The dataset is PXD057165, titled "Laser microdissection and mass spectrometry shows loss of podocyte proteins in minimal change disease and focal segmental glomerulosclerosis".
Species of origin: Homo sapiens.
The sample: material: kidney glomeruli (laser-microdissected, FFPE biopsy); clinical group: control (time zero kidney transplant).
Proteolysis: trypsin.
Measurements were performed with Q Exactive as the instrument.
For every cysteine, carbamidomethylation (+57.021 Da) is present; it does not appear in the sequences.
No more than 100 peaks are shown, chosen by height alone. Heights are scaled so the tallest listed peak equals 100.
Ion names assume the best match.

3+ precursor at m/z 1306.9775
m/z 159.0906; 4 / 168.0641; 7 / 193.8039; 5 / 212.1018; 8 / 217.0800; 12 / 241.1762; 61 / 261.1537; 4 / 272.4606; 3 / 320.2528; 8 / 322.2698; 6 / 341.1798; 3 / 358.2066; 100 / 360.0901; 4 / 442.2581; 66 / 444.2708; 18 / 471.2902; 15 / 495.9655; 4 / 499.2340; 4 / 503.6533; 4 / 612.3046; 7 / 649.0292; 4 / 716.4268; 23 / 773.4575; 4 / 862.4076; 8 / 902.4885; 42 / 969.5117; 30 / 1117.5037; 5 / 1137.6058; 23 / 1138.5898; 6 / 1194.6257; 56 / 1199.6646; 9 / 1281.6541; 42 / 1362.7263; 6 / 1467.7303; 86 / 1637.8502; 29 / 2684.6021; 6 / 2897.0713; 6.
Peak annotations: 261.1537 y2 +NK, 358.2066 y3 +P, 471.2902 y4 +I, 969.5117 y8, 1137.6058 y10 +PA, 1194.6257 y11 +G, 1281.6541 y12 +S, 1467.7303 y13 +W, 1637.8502 y15 +GI, 716.4268 b6, 773.4575 b7 +G, 902.4885 b8 +E, 1199.6646 b11 +PSI, 1362.7263 b12 +Y, 341.1798 y3-17, 212.1018 internal-PN, 499.2340 internal-PQCI, 159.0906 W immonium
Possible sequences:
* KVFELVGEPSIYCTSNDDQVGIWSGPAPQCIIPNK, probability 90%
Chemical formula: C174H268N44O55S2; Monoisotopic mass: 3917.8968 Da; Explained intensity: 67%; Cleavages seen: 14 of 34; Protein's organism: Homo sapiens; Measured neutral mass: 3917.911 Da